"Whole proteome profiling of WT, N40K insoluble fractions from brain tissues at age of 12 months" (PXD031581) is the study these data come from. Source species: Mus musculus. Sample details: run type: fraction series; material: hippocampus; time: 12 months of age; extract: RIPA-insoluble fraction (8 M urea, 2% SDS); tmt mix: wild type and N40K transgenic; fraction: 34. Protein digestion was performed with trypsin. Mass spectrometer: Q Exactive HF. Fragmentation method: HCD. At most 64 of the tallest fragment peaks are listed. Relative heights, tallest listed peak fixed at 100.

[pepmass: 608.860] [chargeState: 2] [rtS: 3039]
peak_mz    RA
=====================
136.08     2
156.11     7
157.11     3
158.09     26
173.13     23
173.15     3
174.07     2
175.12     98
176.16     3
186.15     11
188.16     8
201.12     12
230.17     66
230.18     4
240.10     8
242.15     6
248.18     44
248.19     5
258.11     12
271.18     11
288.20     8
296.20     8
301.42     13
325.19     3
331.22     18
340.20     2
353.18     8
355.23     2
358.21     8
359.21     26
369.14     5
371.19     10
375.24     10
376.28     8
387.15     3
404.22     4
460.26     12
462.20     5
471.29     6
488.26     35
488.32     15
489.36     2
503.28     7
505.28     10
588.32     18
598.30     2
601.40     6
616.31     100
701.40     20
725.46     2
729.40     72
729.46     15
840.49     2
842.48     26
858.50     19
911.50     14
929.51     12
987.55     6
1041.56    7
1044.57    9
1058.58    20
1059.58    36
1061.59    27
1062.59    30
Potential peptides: {"[TMT6plex]-EEQLLSLR": "very high"}
Modifications: a TMT 6/10/11-plex tag on the N-terminus | Bond coverage: 7 of 7 | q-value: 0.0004 | Source protein: Leucine zipper putative tumor suppressor 3 (Lzts3, A2AHG0)
What each peak is: {"157.11": "y1-H2O", "158.09": "y1-NH3", "173.13": "LS-CO internal", "175.12": "y1", "201.12": "LS internal", "230.17": "cleaved tag", "240.10": "EQ-H2O internal", "242.15": "QL internal", "258.11": "EQ internal", "271.18": "y2-NH3", "288.20": "y2", "331.22": "a1", "353.18": "EQL-H2O internal", "355.23": "QLL internal", "358.21": "y3-NH3", "359.21": "b1", "371.19": "EQL internal", "375.24": "y3", "460.26": "a2", "471.29": "y4-NH3", "488.26": "b2", "488.32": "y4", "588.32": "a3", "598.30": "b3-H2O", "601.40": "y5", "616.31": "b3", "701.40": "a4", "729.40": "b4", "729.46": "y6", "840.49": "y7-H2O", "842.48": "b5", "858.50": "y7", "911.50": "b6-H2O", "929.51": "b6"}